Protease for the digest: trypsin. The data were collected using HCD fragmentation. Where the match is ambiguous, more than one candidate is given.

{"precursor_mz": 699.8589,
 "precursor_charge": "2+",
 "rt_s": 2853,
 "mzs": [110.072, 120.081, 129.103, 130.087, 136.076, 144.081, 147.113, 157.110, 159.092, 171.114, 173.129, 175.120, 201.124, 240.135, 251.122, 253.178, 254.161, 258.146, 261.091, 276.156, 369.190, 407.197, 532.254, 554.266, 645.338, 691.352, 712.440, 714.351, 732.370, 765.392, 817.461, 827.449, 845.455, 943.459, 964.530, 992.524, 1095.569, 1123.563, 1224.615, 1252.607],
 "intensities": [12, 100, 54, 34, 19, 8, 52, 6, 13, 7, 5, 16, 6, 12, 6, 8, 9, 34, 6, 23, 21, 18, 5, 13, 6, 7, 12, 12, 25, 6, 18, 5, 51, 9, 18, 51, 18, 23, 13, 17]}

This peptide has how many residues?
Residues: 11.

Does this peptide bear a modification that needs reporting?
No reportable modification.

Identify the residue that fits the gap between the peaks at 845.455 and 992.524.
They sit 147.069 apart, and that matches phenylalanine (F) (residue mass 147.068).

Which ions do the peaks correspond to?
y1 (147.113), y2 (276.156), y3 (407.197), y4 (554.266), b2 (254.161), b3 (369.190), b4 (532.254), b5 (645.338), b6 (732.370), b7 (845.455), b8 (992.524), b9 (1123.563), b10 (1252.607), y1-18 (129.103), y1-17 (130.087), y2-18 (258.146), b7-18 (827.449), a7 (817.461), a8 (964.530), a9 (1095.569), a10 (1224.615), prec-17^2+ (691.352), internal IS-28 (173.129), internal IS (201.124), internal ME (261.091), immonium F (120.081), immonium Y (136.076)

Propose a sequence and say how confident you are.
RPDYISIFMEK
Conf.: 0.99
Lower-ranked matches: none in contention

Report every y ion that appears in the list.
y1, y2, y3 and y4.

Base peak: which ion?
That peak, m/z 120.081, is immonium F: the immonium ion of phenylalanine.

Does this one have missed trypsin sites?
None present.

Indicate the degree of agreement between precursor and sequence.
Error +1.4 ppm vs. calculated m/z 699.8579.